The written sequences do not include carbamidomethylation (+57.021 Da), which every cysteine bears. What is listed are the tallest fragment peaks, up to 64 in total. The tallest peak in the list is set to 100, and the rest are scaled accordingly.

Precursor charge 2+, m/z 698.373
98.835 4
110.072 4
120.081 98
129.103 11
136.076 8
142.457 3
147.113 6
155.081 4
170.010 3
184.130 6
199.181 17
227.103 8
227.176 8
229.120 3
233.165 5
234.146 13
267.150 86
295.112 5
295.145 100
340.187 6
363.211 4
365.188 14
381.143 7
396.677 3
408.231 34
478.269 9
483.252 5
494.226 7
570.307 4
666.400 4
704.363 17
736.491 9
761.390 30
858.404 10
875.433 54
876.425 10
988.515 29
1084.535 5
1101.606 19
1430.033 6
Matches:
1. FFLINGPEIMSK (prob. 99%)
Modified residues: none
Monoisotopic mass: 1394.7268 Da
Share of listed intensity explained: 84%
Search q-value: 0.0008
Measured neutral mass: 1394.731 Da
Termini: one end was not made by the enzyme
Fragment annotation: b_2 = 295.145, Imm-F = 120.081, a_2 = 267.150, y_8 = 875.433, b_3 = 408.231, y_7 = 761.390, y_9 = 988.515, y_10 = 1101.606, y_6 = 704.363, int. LI-CO = 199.181, y_3 = 365.188, y_2 = 234.146, y_1-H2O = 129.103, y_8-NH3 = 858.404, y_4 = 478.269, int. PE = 227.103, int. LI = 227.176, y_1 = 147.113, int. PEI = 340.187, int. GP = 155.081

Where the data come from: The sample was digested using trypsin. Fragmentation: HCD; instrument: Q Exactive.